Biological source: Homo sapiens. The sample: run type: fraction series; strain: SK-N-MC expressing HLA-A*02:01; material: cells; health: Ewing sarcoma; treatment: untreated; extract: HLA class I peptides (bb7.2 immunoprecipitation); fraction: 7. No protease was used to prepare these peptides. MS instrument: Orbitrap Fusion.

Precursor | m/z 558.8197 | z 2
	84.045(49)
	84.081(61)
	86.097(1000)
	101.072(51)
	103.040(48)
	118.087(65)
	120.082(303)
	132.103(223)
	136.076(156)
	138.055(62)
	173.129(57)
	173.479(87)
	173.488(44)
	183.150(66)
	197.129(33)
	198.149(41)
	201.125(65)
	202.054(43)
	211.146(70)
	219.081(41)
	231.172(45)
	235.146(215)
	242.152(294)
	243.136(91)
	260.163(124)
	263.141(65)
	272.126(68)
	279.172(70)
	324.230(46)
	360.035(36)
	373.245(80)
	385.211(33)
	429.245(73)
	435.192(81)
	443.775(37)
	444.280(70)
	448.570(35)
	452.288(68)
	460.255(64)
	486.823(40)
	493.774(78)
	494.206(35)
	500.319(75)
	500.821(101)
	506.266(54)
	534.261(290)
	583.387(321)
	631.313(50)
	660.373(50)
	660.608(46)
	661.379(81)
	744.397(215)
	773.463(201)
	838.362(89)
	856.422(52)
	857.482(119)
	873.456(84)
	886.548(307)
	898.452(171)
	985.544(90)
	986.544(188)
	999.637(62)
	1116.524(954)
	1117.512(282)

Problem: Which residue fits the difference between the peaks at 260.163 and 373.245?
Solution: With a residue mass of 113.084, leucine or isoleucine (L/I) matches the gap of 113.082.

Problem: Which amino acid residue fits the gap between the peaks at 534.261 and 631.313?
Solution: Here the gap is 97.052, a match for proline (P) with its residue mass of 97.053.

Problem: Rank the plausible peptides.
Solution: YVGDVPILQL 0.99

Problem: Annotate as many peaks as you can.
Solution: 84.045 [imm. Q-NH3], 86.097 [imm. L/I], 101.072 [imm. Q], 132.103 [y1], 136.076 [imm. Y], 235.146 [a2], 242.152 [y2-H2O], 243.136 [y2-NH3], 260.163 [y2], 263.141 [b2], 272.126 [int VGD], 324.230 [int PIL], 373.245 [y3], 435.192 [b4], 452.288 [int PILQ], 506.266 [a5], 534.261 [b5], 583.387 [y5], 631.313 [b6], 744.397 [b7], 857.482 [b8], 985.544 [b9]

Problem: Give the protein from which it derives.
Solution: Serine/threonine-protein phosphatase 6 regulatory ankyrin repeat subunit C (ANKRD52, Q8NB46), residues 50 to 59.